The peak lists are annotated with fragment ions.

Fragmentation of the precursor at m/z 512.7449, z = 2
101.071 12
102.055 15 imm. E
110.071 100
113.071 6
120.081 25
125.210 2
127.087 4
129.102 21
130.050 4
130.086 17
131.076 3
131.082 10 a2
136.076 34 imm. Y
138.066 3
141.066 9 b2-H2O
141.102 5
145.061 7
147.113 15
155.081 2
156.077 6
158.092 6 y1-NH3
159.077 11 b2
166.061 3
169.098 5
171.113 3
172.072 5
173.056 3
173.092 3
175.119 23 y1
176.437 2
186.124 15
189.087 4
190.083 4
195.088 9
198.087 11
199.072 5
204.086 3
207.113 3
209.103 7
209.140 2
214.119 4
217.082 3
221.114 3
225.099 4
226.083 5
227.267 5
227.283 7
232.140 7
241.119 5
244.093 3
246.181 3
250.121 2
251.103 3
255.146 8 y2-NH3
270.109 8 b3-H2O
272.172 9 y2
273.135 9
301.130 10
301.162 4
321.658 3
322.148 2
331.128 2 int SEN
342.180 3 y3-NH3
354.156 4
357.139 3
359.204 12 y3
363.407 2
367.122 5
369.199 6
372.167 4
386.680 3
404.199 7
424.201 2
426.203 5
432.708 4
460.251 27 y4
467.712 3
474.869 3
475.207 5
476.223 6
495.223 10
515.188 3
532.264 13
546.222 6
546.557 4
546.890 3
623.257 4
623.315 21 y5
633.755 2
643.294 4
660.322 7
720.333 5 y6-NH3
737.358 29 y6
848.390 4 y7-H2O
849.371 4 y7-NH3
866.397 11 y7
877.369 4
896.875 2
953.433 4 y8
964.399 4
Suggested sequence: ASENYTSPR
Assignment confidence: highly likely
Elemental formula: C42H65N13O17 | Theoretical neutral mass: 1023.4621 Da | Backbone bonds with an ion: 8 of 8 | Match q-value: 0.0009 | Stretches of unproven order: none

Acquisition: Proteolysis was carried out with trypsin. The peptide ions were fragmented by HCD.